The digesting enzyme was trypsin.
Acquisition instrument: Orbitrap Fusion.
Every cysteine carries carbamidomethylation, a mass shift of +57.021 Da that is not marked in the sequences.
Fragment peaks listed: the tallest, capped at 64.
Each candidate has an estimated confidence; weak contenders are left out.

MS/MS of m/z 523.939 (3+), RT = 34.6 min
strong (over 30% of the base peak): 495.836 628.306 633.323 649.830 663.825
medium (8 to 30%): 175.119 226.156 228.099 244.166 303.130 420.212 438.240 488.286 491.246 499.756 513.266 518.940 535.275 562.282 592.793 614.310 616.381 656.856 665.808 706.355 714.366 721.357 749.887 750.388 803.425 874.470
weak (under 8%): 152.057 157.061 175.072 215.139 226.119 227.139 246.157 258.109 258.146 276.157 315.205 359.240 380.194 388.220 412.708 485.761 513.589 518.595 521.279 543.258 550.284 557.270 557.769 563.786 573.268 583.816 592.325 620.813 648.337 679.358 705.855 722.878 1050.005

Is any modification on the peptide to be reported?
No.

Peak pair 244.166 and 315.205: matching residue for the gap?
The spacing of 71.039 matches alanine (A), whose residue mass is 71.037.

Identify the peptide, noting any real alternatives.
{"AADERLQGREEAPK": "99%"}

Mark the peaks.
y2-H2O (226.156) | y2-NH3 (227.139) | y2 (244.166) | b3 (258.109) | y3 (315.205) | y11³⁺ (438.240) | b5 (543.258) | b10²⁺ (563.786) | y10-NH3²⁺ (583.816) | y10²⁺ (592.325) | b11²⁺ (628.306) | y11-NH3²⁺ (648.337) | y11²⁺ (656.856) | b12²⁺ (663.825) | y12-NH3²⁺ (705.855) | y12²⁺ (714.366) | y13²⁺ (749.887) | y13²⁺ 13C (750.388)
Looks chimeric with: SSAGIAAAGSEK, 2+, precursor 524.77. Ions: b2 (175.072) | y2 (276.157) | b4 (303.130) | y4 (420.212) | y5 (491.246) | y6 (562.282) | y7 (633.323) | y9 (803.425) | y10 (874.470)